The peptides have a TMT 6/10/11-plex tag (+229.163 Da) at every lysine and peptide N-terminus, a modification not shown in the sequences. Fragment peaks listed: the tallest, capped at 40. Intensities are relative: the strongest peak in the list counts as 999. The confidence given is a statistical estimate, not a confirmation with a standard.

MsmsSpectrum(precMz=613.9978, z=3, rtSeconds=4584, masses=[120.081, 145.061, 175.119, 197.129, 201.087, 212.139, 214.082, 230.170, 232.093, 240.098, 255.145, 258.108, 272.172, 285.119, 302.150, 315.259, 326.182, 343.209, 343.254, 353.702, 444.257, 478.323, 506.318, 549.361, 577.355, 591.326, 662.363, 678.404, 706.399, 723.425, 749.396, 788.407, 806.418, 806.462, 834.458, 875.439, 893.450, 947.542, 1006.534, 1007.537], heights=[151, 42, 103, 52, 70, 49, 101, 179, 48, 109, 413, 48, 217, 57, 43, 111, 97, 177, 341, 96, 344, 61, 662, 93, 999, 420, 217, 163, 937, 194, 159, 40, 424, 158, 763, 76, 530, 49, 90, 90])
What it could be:
- LYAEQLSGSAFTAPR, probability 0.99
Molecular formula: C80[13C]4H131N20[15N]O25 | Precursor mass error: -0.8 ppm | Order taken from the database: none
Peak annotations: 175.12 -> y1 +R, 272.17 -> y2 +P, 343.21 -> y3 +A, 444.26 -> y4 +T, 591.33 -> y5 +F, 662.36 -> y6 +A, 749.40 -> y7 +S, 806.42 -> y8 +G, 893.45 -> y9 +S, 1006.53 -> y10 +L, 343.25 -> b1 +L, 506.32 -> b2 +Y, 577.36 -> b3 +A, 706.40 -> b4 +E, 834.46 -> b5 +Q, 947.54 -> b6 +L, 255.15 -> y2-NH3, 326.18 -> y3-NH3, 788.41 -> y8-H2O, 875.44 -> y9-H2O, 315.26 -> a1, 478.32 -> a2, 549.36 -> a3, 678.40 -> a4, 806.46 -> a5, 145.06 -> internal SG, 201.09 -> internal AE, 214.08 -> internal SGS-H2O, 232.09 -> internal SGS, 240.10 -> internal EQ-H2O, 258.11 -> internal EQ, 120.08 -> F immonium, 230.17 -> cleaved tag, 1007.54 -> y10 isotope

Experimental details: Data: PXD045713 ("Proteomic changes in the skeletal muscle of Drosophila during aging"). Organism: Drosophila melanogaster. Conditions of this sample: run type: fraction series; strain: w1118; material: thorax (skeletal muscle), male; mixed conditions: age 1 week and 8 weeks; fraction: 1. Proteolytic enzyme: trypsin. Instrument: Orbitrap Fusion (fragmentation by HCD).